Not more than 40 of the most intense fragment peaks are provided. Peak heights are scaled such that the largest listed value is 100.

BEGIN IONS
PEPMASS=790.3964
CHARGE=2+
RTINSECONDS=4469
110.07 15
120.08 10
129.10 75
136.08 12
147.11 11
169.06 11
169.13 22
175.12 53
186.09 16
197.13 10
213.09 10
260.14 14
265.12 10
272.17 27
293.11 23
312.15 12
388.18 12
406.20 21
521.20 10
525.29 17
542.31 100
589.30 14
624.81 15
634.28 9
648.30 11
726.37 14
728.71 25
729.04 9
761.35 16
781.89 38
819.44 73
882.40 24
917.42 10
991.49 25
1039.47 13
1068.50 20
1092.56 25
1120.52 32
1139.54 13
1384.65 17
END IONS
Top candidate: LSMKEGDPAIYAER (90%)
Molecular formula: C68H110N18O23S
Intensity explained: 28%
Bonds covered: 5 of 13
Protein match: Testin (TES, Q9UGI8)
Measured neutral mass: 1578.778 Da
Stretches of unproven order: L1-M3, G6-D7, P8-E13
Peak annotations: {"175.12": "y1", "819.44": "y7", "991.49": "y9", "1120.52": "y10", "624.81": "y11^2", "589.30": "b5", "761.35": "b7", "917.42": "y8-NH3", "136.08": "immonium Y"}

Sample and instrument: Species listed for the study: Homo sapiens and Mus musculus. The protease used was trypsin. Mass spectrometer used: Q Exactive.